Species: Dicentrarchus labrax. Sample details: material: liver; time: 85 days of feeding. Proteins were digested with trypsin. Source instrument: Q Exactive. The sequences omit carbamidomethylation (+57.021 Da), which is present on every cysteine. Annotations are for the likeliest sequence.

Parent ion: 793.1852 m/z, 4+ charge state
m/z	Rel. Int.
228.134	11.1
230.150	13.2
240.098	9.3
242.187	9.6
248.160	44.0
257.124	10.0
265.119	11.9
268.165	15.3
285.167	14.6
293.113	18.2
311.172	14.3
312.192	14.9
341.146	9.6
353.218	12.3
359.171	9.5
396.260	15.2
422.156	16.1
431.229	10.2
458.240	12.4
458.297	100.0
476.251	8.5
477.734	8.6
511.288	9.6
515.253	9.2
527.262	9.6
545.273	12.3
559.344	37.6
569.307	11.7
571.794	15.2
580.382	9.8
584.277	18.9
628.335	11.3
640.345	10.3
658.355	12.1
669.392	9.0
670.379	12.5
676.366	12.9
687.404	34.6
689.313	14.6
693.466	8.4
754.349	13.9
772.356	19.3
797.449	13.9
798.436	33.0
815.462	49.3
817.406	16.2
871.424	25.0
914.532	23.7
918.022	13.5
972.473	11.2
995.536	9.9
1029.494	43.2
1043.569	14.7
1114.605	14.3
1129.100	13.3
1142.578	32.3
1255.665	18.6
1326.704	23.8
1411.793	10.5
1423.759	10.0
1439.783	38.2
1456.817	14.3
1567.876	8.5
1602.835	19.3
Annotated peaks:
y2	248.160
y4	458.297
y5	559.344
y6	687.404
y7	815.462
y8	914.532
y9	1043.569
y14	1602.835
b2	285.167
b5	584.277
b7	772.356
b8	871.424
b9	972.473
b10	1029.494
b10²⁺	515.253
b11	1142.578
b11²⁺	571.794
b12	1255.665
b12²⁺	628.335
b13	1326.704
b14	1439.783
b15	1567.876
b18²⁺	918.022
y2-H2O	230.150
y6-H2O	669.392
y6-NH3	670.379
y7-H2O	797.449
y7-NH3	798.436
b7-H2O	754.349
b9-H2O²⁺	477.734
a14	1411.793
int(VQ)	228.134
int(LK)	242.187
int(QQ)	257.124
int(YE-CO)	265.119
int(PAV)	268.165
int(YE)	293.113
int(TPI)	312.192
int(KPAV)	396.260
int(YEE)	422.156
int(PAVY)	431.229
int(PAVYEE)	689.313
Matches:
* QRPSDTSVTGILALKPAVYEEVQQTPITK - 98%
PTMs: none
Elemental formula: C140H233N37O46
Theoretical neutral mass: 3168.7030 Da
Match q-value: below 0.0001
Source protein: Inter-alpha-trypsin inhibitor heavy chain 3b, tandem duplicate 1 (LOC127372346, A0A8P4KPX1)
Taxon: Dicentrarchus labrax
Observed mass: 3168.712 Da
Stretches of unproven order: Q1-R2, P3-D5, T6-S7, P16-V18, Y19-E20, P26-I27, T28-K29